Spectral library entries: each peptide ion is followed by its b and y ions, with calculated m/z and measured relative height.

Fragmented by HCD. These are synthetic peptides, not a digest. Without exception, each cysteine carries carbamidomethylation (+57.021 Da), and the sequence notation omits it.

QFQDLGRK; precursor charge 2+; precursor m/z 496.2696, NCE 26
147.113 7 y1
237.163 3 y4^2+
276.134 29 b2
358.706 14 y6^2+
360.235 43 y3
404.193 6 b3
423.217 55 b7^2+
432.240 24 y7^2+
473.319 66 y4
588.346 64 y5
716.405 100 y6
863.473 16 y7

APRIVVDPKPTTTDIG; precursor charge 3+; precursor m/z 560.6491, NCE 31
189.123 13 y2
269.179 2 b5^2+
318.713 2 b6^2+
325.198 1 b3
376.227 8 b7^2+
438.282 2 b4
537.351 10 b5
587.851 3 b11^2+
636.419 10 b6
638.375 4 b12^2+
688.898 3 b13^2+
746.412 100 b14^2+
751.446 90 b7
848.499 1 b8
976.594 9 b9

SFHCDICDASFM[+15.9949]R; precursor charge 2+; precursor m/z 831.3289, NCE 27
175.119 7 y1
372.167 48 b3
532.197 11 b4
556.255 8 y4
627.292 17 y5
647.224 13 b5
714.279 100 y11^2+
742.319 10 y6
760.308 15 b6
787.813 5 y12^2+
902.349 17 y7
1015.434 10 y8
1035.366 11 b8
1106.403 4 b9
1130.460 21 y9
1290.491 41 y10
1427.550 5 y11

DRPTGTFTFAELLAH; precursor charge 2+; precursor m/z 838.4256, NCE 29
156.077 100 y1
227.114 50 y2
272.135 8 b2
340.198 15 y3
438.714 2 b8^2+
453.282 8 y4
512.248 5 b9^2+
547.767 14 b10^2+
582.325 3 y5
612.288 28 b11^2+
653.362 2 y6
668.830 13 b12^2+
702.862 3 y13^2+
725.372 5 b13^2+
760.891 2 b14^2+
775.373 3 b7
780.912 17 y14^2+
800.430 2 y7
876.421 5 b8
1023.489 6 b9
1094.526 6 b10
1223.569 29 b11
1336.653 18 b12
1404.716 4 y13
1449.737 25 b13
1520.774 39 b14

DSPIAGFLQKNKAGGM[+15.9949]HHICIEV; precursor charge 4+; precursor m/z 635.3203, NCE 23
118.086 43 y1
203.066 20 b2
247.129 7 y2
300.119 1 b3
360.213 2 y3
413.203 3 b4
484.240 5 b5
541.262 2 b6
590.298 1 b17^3+
673.679 2 b19^3+
685.680 5 y18^3+
709.359 11 y19^3+
727.023 18 b20^3+
747.054 6 y20^3+
764.717 36 b21^3+
770.387 3 y6
779.405 48 y21^3+
807.732 100 b22^3+
808.416 97 y22^3+
1063.535 1 y19^2+

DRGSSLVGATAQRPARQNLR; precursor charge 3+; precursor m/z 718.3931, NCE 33
175.119 100 y1
272.135 50 b2
288.203 11 y2
427.751 11 y7^2+
505.802 17 y8^2+
530.305 11 y4
616.305 11 b6
650.342 61 b13^2+
691.392 17 y12^2+
715.373 17 b7
719.903 28 y13^2+
769.437 17 y14^2+
812.437 17 b16^2+
843.432 11 b9
854.495 33 y7
869.495 17 y16^2+
876.467 17 b17^2+
933.488 39 b18^2+
941.522 67 y18^2+
944.480 11 b10
990.030 22 b19^2+

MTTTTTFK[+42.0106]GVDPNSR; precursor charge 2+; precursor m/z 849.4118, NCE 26
175.119 2 y1
233.095 10 b2
262.151 3 y2
334.143 3 b3
376.194 2 y3
435.191 4 b4
473.247 100 y4
531.272 2 y9^2+
536.238 2 b5
581.796 3 y10^2+
588.274 46 y5
632.320 2 y11^2+
637.286 3 b6
682.844 3 y12^2+
687.342 11 y6
733.368 4 y13^2+
744.363 98 y7
783.892 2 y14^2+
784.355 2 b7
914.469 57 y8
954.460 4 b8
1011.482 2 b9
1061.537 49 y9
1110.550 3 b10
1162.585 50 y10
1225.577 3 b11
1263.633 29 y11
1364.680 13 y12
1465.728 9 y13

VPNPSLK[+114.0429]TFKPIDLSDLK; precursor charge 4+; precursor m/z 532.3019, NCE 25
147.113 8 y1
197.128 7 b2
231.632 2 y4^2+
260.197 60 y2
288.174 4 y5^2+
311.171 7 b3
345.687 2 y6^2+
375.224 5 y3
408.224 1 b4
425.743 15 b7^2+
426.243 8 y11^3+
441.919 2 b11^3+
450.755 9 y8^2+
462.256 34 y4
476.267 3 b8^2+
479.614 2 b12^3+
495.256 12 b5
506.956 22 y12^3+
514.803 9 y9^2+
517.956 12 b13^3+
544.650 6 y13^3+
549.801 1 b9^2+
555.651 2 b14^3+
575.340 27 y5
584.661 4 b15^3+
588.337 13 y10^2+
606.012 18 y15^3+
608.340 16 b6
613.848 5 b10^2+
623.004 6 b16^3+
638.861 71 y11^2+
644.026 12 y16^3+
662.375 3 b11^2+
676.377 100 y17^3+
690.367 23 y6
718.917 7 b12^2+
759.930 15 y12^2+
776.430 36 b13^2+
803.451 2 y7
816.472 3 y13^2+
832.972 5 b14^2+
850.478 2 b7
859.988 2 y14^2+
876.488 2 b15^2+
900.504 20 y8
908.514 30 y15^2+
934.002 2 b16^2+
965.536 2 y16^2+
1028.599 1 y9
1098.594 1 b9

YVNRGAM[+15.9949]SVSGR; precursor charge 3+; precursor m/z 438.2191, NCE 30
175.119 6 y1
232.140 3 y2
263.139 7 b2
319.172 28 y3
418.241 12 y4
468.738 4 y9^2+
505.273 22 y5
525.759 100 y10^2+
575.293 56 y11^2+
652.308 3 y6
661.342 8 b6
780.367 2 y8
808.377 2 b7
895.409 3 b8

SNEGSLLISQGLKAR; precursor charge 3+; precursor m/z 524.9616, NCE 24
175.119 1 y1
202.082 40 b2
246.156 2 y2
331.125 14 b3
380.227 14 y7^2+
388.146 1 b4
436.769 28 y8^2+
493.311 43 y9^2+
544.357 5 y5
549.853 40 y10^2+
593.369 35 y11^2+
621.880 100 y12^2+
672.415 3 y6
686.401 99 y13^2+
743.423 3 y14^2+
759.447 9 y7
872.531 5 y8
985.615 2 y9

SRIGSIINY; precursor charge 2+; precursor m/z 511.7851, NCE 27
182.081 33 y1
244.140 2 b2
296.124 38 y2
307.685 3 b6^2+
364.227 4 b7^2+
409.208 3 y3
414.246 2 b4
421.248 3 b8^2+
501.278 6 b5
614.362 83 b6
727.446 100 b7
841.489 49 b8

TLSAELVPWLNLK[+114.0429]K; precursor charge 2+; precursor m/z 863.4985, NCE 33
147.113 3 y1
215.139 9 b2
302.171 4 b3
373.208 5 b4
389.251 8 y2
502.251 8 b5
502.335 5 y3
615.335 6 b6
616.378 9 y4
729.462 7 y5
915.541 4 y6
1012.594 100 y7
1111.662 13 y8
1224.746 7 y9
1353.789 2 y10
1511.858 4 y12

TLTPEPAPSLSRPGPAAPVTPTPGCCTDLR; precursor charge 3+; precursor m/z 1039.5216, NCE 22
215.139 38 b2
288.203 12 y2
316.187 50 b3
542.282 25 b5
737.345 25 y13^2+
822.441 12 b17^2+
971.026 12 b20^2+
1176.514 12 y10
1204.096 38 y23^2+
1288.141 100 y25^2+
1401.189 88 y27^2+